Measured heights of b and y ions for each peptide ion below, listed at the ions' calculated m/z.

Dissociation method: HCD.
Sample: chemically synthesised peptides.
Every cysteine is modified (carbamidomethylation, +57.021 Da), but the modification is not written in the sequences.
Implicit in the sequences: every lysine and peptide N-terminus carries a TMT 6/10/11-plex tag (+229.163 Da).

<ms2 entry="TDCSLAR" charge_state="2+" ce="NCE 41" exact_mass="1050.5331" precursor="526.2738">
<mass_to_charge>175.119 246.156 331.218 446.245 606.303 693.307 721.330 806.392 877.429</mass_to_charge>
<intensity>100 7 5 42 92 88 17 33 19</intensity>
<assignment>"y1" "y2" "b1" "b2" "y5" "b4" "y6" "b5" "b6"</assignment>
</ms2>

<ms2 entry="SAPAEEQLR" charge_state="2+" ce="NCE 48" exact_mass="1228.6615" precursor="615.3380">
<mass_to_charge>175.119 288.203 317.202 388.239 416.262 485.292 545.304 556.329 674.347 685.372 745.384 814.414 842.437 913.474 942.473</mass_to_charge>
<intensity>100 16 81 95 26 8 22 48 4 42 5 15 13 5 3</intensity>
<assignment>"y1" "y2" "b1" "b2" "y3" "b3" "y4" "b4" "y5" "b5" "y6" "b6" "y7" "y8" "b7"</assignment>
</ms2>

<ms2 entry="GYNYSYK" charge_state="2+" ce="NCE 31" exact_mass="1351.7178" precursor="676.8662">
<mass_to_charge>287.192 376.276 450.255 539.339 564.298 626.371 727.361 789.434 814.393 903.477 977.457 1066.541</mass_to_charge>
<intensity>57 100 73 68 77 90 64 75 78 71 60 57</intensity>
<assignment>"b1" "y1" "b2" "y2" "b3" "y3" "b4" "y4" "b5" "y5" "b6" "y6"</assignment>
</ms2>

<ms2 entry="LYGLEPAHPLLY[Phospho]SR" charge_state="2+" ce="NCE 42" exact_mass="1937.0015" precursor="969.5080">
<mass_to_charge>175.119 262.151 343.254 505.181 506.318 555.811 563.339 604.337 618.265 660.879 676.423 805.466 828.402 902.518 965.460 973.556 1110.615 1133.550 1375.677</mass_to_charge>
<intensity>76 14 100 12 40 10 73 6 12 5 42 55 76 16 12 27 5 26 3</intensity>
<assignment>"y1" "y2" "b1" "y3" "b2" "b8^2" "b3" "b9^2" "y4" "b10^2" "b4" "b5" "y6" "b6" "y7" "b7" "b8" "y9" "y11"</assignment>
</ms2>

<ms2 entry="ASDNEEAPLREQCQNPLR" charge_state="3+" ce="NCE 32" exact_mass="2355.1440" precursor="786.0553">
<mass_to_charge>175.119 385.256 503.266 741.386 746.352 805.907 875.394 915.447 927.450 929.434 946.432 986.455 1028.479 1044.489 1091.523</mass_to_charge>
<intensity>38 12 38 100 38 25 50 12 50 12 25 62 25 12 25</intensity>
<assignment>"y1" "y3" "b3" "y12^2" "b5" "y13^2" "b6" "y7" "y15^2" "b14^2" "b7" "b15^2" "y17^2" "y8" "b17^2"</assignment>
</ms2>

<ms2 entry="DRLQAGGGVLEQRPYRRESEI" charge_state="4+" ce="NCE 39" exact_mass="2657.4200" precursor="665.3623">
<mass_to_charge>132.102 251.153 307.695 345.197 371.724 464.264 492.775 537.304 542.309 577.976 598.851 614.382 663.372 667.352 676.043 727.402 788.416 894.971 923.482 959.000 984.542 1023.030 1049.537</mass_to_charge>
<intensity>9 39 9 37 15 9 35 24 83 4 59 22 100 41 9 11 9 7 15 9 9 7 11</intensity>
<assignment>"y1" "b2^2" "b3^2" "b1" "b4^2" "b7^2" "b8^2" "b13^3" "b9^2" "y14^3" "b10^2" "b3" "b11^2" "y10^2" "b16^3" "b12^2" "y12^2" "y15^2" "y16^2" "y17^2" "b8" "y18^2" "y8"</assignment>
</ms2>

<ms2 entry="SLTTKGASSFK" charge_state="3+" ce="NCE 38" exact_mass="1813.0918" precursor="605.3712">
<mass_to_charge>317.202 376.276 430.286 495.323 523.344 523.834 531.334 559.353 591.866 602.869 610.376 632.382 642.390 646.385 692.914 697.408 719.919 749.456 768.445 825.467</mass_to_charge>
<intensity>39 100 26 22 28 14 16 32 23 15 28 22 19 20 49 34 10 41 18 43</intensity>
<assignment>"b1" "y1" "b2" "b5^2" "y2" "b6^2" "b3" "b7^2" "y7^2" "b8^2" "y3" "b4" "y8^2" "b9^2" "y9^2" "y4" "b10^2" "y10^2" "y5" "y6"</assignment>
</ms2>

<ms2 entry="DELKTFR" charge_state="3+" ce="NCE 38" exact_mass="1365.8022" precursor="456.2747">
<mass_to_charge>175.119 322.187 345.197 390.750 423.235 447.292 472.794 474.240 511.813 523.318 587.324 596.853</mass_to_charge>
<intensity>100 12 50 6 11 30 91 57 73 56 16 56</intensity>
<assignment>"y1" "y2" "b1" "y4^2" "y3" "y5^2" "b4^2" "b2" "y6^2" "b5^2" "b3" "b6^2"</assignment>
</ms2>

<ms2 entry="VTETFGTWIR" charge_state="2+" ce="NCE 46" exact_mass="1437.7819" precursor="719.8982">
<mass_to_charge>175.119 288.203 329.239 430.286 474.282 559.329 575.330 660.377 807.445 864.466 880.468 965.514 1110.558</mass_to_charge>
<intensity>100 11 45 24 6 47 2 48 14 30 8 8 5</intensity>
<assignment>"y1" "y2" "b1" "b2" "y3" "b3" "y4" "b4" "b5" "b6" "y7" "b7" "y9"</assignment>
</ms2>

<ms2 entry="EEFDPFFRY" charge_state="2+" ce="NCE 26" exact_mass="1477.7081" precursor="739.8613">
<mass_to_charge>359.213 488.255 635.324 649.324 729.372 750.351 847.404 991.467 994.472 1120.510 1141.540</mass_to_charge>
<intensity>1 2 1 4 94 100 1 2 3 1 1</intensity>
<assignment>"b1" "b2" "b3" "b8^2" "y5" "b4" "b5" "y7" "b6" "y8" "b7"</assignment>
</ms2>